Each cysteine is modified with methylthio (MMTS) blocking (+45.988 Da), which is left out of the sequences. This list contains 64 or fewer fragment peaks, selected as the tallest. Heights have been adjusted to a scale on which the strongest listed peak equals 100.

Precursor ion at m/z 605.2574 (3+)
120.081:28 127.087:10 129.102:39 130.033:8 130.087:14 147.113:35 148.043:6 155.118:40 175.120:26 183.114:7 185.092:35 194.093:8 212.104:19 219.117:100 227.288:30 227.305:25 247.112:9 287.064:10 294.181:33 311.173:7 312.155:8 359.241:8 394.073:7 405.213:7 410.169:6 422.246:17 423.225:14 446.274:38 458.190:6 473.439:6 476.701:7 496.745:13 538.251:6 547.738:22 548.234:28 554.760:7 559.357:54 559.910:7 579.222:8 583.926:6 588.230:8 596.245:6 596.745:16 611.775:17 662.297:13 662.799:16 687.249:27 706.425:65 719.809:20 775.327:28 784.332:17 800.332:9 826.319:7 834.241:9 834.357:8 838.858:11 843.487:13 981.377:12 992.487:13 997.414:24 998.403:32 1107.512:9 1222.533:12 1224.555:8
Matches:
#1 M(ox)VEDTDDCHFISALR [99%]
Mods: oxidation on M1
Calculated mass: 1812.7481 Da
Error: +1.3 ppm
Order not shown by the fragments: M1-V2, A13-L14
What each peak is: immonium F = 120.08 | y1 = 175.12 | b2-CH4SO = 183.11 | a2 = 219.12 | b2 = 247.11 | internal-CH = 287.06 | b3-CH4SO = 312.16 | y3 = 359.24 | y7²⁺ = 422.25 | y4 = 446.27 | y8²⁺ = 496.75 | y5 = 559.36 | precursor-CH4SO³⁺ = 583.93 | y10²⁺ = 611.78 | y11²⁺ = 662.30 | y11²⁺ isotope = 662.80 | y6 = 706.43 | y12²⁺ = 719.81 | y13-H2O²⁺ = 775.33 | y13²⁺ = 784.33 | y7 = 843.49 | y8 = 992.49 | y9 = 1107.51 | y10 = 1222.53

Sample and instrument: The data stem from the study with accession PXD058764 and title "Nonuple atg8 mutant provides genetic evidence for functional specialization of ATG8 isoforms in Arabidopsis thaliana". Source species: Arabidopsis thaliana. Recorded for this sample: strain: Col-0; material: seedlings, 7-day-old; extract: streptavidin pull-down of biotinylated proteins, on-bead trypsin digest. Digest: trypsin. Data were collected with HCD fragmentation on Orbitrap Exploris 480.